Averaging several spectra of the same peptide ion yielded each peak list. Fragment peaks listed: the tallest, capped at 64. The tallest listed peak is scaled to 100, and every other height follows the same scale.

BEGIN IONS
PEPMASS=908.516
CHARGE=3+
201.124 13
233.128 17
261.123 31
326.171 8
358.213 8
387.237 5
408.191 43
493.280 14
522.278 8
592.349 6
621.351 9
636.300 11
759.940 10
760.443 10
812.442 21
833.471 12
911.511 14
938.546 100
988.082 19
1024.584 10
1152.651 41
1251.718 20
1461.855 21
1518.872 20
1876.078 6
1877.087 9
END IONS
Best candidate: DIPYFLVPLFGPIVGAIVGAFAYRK
P(correct): 0.99
PTMs: none; Monoisotopic mass: 2722.5251 Da; Matched intensity: 91%; Bonds covered: 12 of 24; Protein's organism: Escherichia coli; Order not shown by the fragments: D1-P3, Y4-F5, P8-L9, P12-I13, G15-A16, G19-K25
Explained peaks:
812.442,y(7)
911.511,y(8)
1024.584,y(9)
1152.651,y(11)
1251.718,y(12)
1461.855,y(14)
1518.872,y(15)
759.940,y(15)(2+)
833.471,y(16)(2+)
1876.078,y(18)
938.546,y(18)(2+)
988.082,y(19)(2+)
326.171,b(3)
636.300,b(5)
201.124,a(2)
233.128,int PY-28
261.123,int PY
358.213,int PLF
408.191,int PYF
760.443,y(15)(2+) isotope
1877.087,y(18) isotope

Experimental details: Taxonomy: Escherichia coli. The method of fragmentation was HCD.